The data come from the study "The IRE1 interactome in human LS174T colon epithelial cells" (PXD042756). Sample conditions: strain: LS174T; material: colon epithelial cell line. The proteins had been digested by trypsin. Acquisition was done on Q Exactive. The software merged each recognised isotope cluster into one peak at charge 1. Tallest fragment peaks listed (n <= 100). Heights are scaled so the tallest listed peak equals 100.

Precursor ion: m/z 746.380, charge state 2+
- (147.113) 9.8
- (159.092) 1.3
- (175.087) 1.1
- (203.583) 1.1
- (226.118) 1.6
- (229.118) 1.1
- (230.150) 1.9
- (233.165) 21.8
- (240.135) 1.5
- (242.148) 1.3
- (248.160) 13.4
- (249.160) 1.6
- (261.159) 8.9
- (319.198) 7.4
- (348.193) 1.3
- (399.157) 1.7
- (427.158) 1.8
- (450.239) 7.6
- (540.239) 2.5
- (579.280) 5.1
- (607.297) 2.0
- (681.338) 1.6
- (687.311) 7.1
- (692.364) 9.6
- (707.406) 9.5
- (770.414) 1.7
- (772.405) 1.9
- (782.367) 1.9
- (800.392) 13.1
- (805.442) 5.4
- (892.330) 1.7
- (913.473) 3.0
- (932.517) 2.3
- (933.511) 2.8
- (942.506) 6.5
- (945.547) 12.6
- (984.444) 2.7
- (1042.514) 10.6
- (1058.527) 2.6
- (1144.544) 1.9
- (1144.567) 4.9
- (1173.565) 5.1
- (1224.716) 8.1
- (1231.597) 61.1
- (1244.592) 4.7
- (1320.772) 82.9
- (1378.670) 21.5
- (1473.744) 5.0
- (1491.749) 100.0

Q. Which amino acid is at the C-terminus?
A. That is lysine (K).

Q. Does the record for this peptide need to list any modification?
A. None.

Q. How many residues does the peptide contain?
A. It has 13 residues.

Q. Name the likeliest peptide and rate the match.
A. LFSSDHLIEMATK
Conf.: 0.99

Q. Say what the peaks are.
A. {"prec": 1491.749, "y11": 1231.597, "a2": 233.165, "y12": 1378.670, "y2": 248.160, "b7": 800.392, "b9": 1042.514, "y1": 147.113, "y6": 692.364, "b2": 261.159, "y4": 450.239, "y3": 319.198, "b6": 687.311, "y8": 942.506, "y7": 805.442, "b10": 1173.565, "y5": 579.280, "y10": 1144.567, "b11": 1244.592, "b8": 913.473, "y11-H2O²⁺": 607.297, "y2-H2O": 230.150, "int SSDH": 427.158, "b3": 348.193}

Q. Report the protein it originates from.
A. Unconventional myosin-Ib (MYO1B, O43795), residues 1064 to 1076.

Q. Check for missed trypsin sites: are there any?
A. No.

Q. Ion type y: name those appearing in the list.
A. y1, y2, y3, y4, y5, y6, y7, y8, y10, y11 and y12.